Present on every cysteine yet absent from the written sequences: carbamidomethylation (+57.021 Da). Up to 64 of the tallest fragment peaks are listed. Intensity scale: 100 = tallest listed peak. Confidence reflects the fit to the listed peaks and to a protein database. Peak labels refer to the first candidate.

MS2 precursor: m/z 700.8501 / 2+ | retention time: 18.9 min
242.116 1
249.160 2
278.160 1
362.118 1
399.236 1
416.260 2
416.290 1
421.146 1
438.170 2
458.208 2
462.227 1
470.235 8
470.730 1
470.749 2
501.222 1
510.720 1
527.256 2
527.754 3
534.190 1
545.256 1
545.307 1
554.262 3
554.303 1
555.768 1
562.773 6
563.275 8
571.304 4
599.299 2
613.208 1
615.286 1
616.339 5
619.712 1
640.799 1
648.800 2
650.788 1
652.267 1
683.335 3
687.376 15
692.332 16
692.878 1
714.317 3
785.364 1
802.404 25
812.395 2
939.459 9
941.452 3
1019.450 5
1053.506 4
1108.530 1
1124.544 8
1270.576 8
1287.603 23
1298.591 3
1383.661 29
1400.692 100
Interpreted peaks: 249.160 (a2); 399.236 (y3-17); 416.260 (y3); 438.170 (int(ANHD)); 462.227 (b4); 470.235 (y8^2); 527.256 (y9^2); 527.754 (y9^2+i); 545.307 (y4); 554.262 (y10-17^2); 562.773 (y10^2); 563.275 (y10^2+i); 599.299 (b5); 616.339 (y5); 687.376 (y6); 692.332 (prec-17^2); 714.317 (b6); 785.364 (b7); 802.404 (y7); 939.459 (y8); 1053.506 (y9); 1124.544 (y10); 1270.576 (y11-17); 1287.603 (y11); 1400.692 (prec)
Peptide matches: {"IYANHDAAEQLR": "confident, 99%"}
Modified residues: none
Molecular formula: C60H93N19O20
Monoisotopic mass: 1399.6844 Da
Mass error: +0.9 ppm
Intensity explained: 77%
Bond coverage: 9 of 11
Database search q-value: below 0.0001
Source protein: Inter-alpha-trypsin inhibitor heavy chain 2 (itih2, A0A8D0D569)

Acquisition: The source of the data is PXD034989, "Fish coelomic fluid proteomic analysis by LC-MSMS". Protein cleavage by trypsin. Acquisition was done on timsTOF Pro.